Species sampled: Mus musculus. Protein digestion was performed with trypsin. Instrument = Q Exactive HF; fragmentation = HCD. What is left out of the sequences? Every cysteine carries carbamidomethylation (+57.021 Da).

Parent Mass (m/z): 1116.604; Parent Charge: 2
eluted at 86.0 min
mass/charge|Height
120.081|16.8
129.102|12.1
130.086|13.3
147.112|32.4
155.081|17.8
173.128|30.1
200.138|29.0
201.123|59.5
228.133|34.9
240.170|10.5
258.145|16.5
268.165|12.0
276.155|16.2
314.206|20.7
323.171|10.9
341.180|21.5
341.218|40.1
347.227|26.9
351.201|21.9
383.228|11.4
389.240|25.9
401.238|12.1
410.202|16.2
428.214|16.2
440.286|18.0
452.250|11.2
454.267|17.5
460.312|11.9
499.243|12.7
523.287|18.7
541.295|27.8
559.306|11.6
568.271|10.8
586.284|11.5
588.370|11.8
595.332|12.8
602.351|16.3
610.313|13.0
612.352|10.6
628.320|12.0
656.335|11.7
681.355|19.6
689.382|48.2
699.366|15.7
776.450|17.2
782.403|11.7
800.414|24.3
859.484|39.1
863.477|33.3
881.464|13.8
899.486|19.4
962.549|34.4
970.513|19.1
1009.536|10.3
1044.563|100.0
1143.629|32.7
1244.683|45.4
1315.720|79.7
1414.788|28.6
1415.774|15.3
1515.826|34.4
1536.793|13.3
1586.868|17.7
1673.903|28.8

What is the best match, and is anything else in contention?
SLLSSASATVATVGQGISNVIEK
How sure: 0.99

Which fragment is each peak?
- 129.102: y(1)-H2O
- 130.086: y(1)-NH3
- 147.112: y(1)
- 173.128: a(2)
- 201.123: b(2)
- 258.145: y(2)-H2O
- 276.155: y(2)
- 314.206: b(3)
- 383.228: b(4)-H2O
- 389.240: y(3)
- 401.238: b(4)
- 541.295: b(6)-H2O
- 559.306: b(6)
- 602.351: y(5)
- 689.382: y(6)
- 699.366: b(8)-H2O
- 800.414: b(9)-H2O
- 859.484: y(8)
- 899.486: b(10)-H2O
- 970.513: b(11)-H2O
- 1044.563: y(10)
- 1143.629: y(11)
- 1244.683: y(12)
- 1315.720: y(13)
- 1414.788: y(14)
- 1515.826: y(15)
- 1586.868: y(16)
- 1673.903: y(17)

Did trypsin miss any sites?
Zero missed sites.